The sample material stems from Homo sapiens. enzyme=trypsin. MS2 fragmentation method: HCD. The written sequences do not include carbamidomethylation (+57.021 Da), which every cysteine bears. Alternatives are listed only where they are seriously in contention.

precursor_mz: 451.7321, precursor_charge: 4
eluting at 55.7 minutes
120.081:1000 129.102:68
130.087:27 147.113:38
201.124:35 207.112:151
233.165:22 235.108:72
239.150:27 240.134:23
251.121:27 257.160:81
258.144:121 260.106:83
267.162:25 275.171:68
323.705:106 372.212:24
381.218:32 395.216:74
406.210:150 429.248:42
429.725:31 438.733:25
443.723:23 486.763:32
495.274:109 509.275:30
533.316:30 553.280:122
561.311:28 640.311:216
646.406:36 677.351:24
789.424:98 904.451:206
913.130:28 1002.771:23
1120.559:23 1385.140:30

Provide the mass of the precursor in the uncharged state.
1802.899 Da, i.e. (m/z − 1.00728) × 4.

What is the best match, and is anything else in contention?
RKEFLDDLFSFMQK (high, 99%)

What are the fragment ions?
147.113	y1
275.171	y2
406.210	y3
553.280	y4
640.311	y5
561.311	b4
789.424	b6
395.216	b6^2
904.451	b7
509.275	b8^2
129.102	y1-H2O
130.087	y1-NH3
257.160	y2-H2O
258.144	y2-NH3
443.723	b7-H2O^2
533.316	a4
207.112	FS-CO internal
235.108	FS internal
260.106	MQ internal
120.081	immonium F

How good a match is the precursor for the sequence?
We calculate m/z 451.7329, so the error is -1.8 ppm.

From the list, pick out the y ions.
y1, y2, y3, y4 and y5.

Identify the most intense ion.
The peak at m/z 120.081 is the ion immonium F, which here means the immonium ion of phenylalanine.

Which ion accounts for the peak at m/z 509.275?
The peak at m/z 509.275 belongs to b8^2, i.e. the first 8 residues (RKEFLDDL), charge 2+.